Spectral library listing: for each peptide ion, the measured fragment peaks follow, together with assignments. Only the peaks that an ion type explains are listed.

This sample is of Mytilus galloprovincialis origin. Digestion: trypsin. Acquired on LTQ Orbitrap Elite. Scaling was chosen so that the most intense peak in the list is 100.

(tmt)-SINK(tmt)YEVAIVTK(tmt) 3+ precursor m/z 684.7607
230.170	100	cleaved tag
317.202	23	b1
376.275	28	y1
430.286	14	b2
477.323	64	y2
576.391	59	y3
689.476	37	y4
760.512	48	y5
859.576	16	y6
988.624	31	y7
1151.678	19	y8
1193.688	16	b6
1292.754	29	b7
1363.784	38	b8
1476.865	15	b9
Estimated confidence: secure, 99%

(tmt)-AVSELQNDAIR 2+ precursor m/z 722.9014
175.119	51	y1
230.170	71	cleaved tag
242.150	8	LQ internal
271.177	15	y2-17
273.213	33	a1
301.115	9	NDA internal
301.207	44	b1
359.240	84	y3
372.280	17	a2
400.276	23	b2
487.309	13	b3
571.284	8	y5-17
588.311	12	y5
588.356	14	a4
616.351	100	b4
716.365	10	y6
729.435	54	b5
829.446	34	y7
857.493	33	b6
958.491	17	y8
971.530	9	b7
1045.527	73	y9
1069.535	16	b8-17
1086.563	67	b8
1144.599	32	y10
1157.591	11	b9
Estimated confidence: secure, 99%

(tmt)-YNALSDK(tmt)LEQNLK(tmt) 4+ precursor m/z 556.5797
230.170	86	cleaved tag
376.274	92	y1
393.233	19	b1
489.358	36	y2
507.277	75	b2
560.323	24	SDK(tmt) internal
578.312	100	b3
603.400	22	y3
731.460	17	y4
Estimated confidence: secure, 99%

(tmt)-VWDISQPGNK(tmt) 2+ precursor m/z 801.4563
230.170	100	cleaved tag
301.244	16	a1
329.239	30	b1
376.277	22	y1
630.345	40	b3
644.393	66	y4
743.426	12	b4
830.470	8	b5
958.521	16	b6
1256.641	10	y9-17
Estimated confidence: secure, 99%

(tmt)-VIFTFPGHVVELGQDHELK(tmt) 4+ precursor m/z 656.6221
110.071	100	immonium H
120.081	49	immonium F
167.093	7	GH-28 internal
171.149	6	VV-28 internal
195.088	8	GH internal
199.145	5	VV internal
209.140	11	HV-28 internal
229.119	5	VE internal
230.171	24	cleaved tag
237.135	8	HV internal
292.141	16	PGH internal
294.156	5	GHV internal
301.245	6	a1
329.239	23	b1
376.276	27	y1
391.209	8	PGHV internal
442.324	32	b2
489.360	46	y2
589.393	45	b3
600.391	4	y3-18
618.404	41	y3
662.445	7	a4
672.432	25	b4-18
690.440	67	b4
755.463	29	y4
809.514	15	a5
819.496	13	b5-18
837.509	43	b5
870.489	14	y5
991.583	49	b7
1055.571	26	y7
1168.648	10	y8
1297.688	11	y9
1396.756	14	y10
Estimated confidence: secure, 99%

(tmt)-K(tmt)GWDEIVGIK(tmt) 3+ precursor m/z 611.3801
230.170	76	cleaved tag
376.275	59	y1
489.357	16	y2
546.380	100	y3
587.427	10	b1
644.448	10	b2
645.450	64	y4
758.530	15	y5
887.571	19	y6
945.555	17	b4
1074.595	59	b5
1187.676	27	b6
Estimated confidence: secure, 99%